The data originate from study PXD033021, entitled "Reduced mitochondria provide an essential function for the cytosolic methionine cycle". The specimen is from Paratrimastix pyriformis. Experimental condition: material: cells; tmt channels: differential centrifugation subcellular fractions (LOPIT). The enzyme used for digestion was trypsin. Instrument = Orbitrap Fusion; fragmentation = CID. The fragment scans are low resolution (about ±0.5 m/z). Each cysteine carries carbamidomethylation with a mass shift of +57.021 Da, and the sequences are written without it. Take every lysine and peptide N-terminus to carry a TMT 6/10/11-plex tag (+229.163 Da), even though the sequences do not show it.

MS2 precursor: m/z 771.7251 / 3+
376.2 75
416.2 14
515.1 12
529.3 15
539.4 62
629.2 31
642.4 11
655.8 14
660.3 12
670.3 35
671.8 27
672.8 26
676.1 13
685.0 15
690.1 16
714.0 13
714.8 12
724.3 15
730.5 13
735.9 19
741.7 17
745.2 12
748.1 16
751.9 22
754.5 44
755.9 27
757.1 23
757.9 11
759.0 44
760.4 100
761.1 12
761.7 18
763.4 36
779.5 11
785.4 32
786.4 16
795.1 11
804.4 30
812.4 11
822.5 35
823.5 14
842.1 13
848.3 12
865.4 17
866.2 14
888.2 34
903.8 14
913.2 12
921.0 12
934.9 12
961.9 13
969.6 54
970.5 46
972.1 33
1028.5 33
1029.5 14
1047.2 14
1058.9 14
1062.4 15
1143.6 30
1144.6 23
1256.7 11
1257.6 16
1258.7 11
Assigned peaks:
- y1, 376.2
- y2, 539.4
- y3, 670.3
- y4, 785.4
- y7²⁺, 529.3
- b5, 865.4
- b6, 1028.5
- b7, 1143.6
- b8, 1256.7
- b8²⁺, 629.2
- b12²⁺, 822.5
- b13²⁺, 888.2
- b14²⁺, 969.6
- y4 isotope, 786.4
- b6 isotope, 1029.5
- b7 isotope, 1144.6
Putative peptide: VEMYLYDLSGQDMYK - 99%
Modifications: only the fixed ones
Theoretical neutral mass: 2312.1474 Da
Precursor error: +2.6 ppm
Neutral mass: 2312.153 Da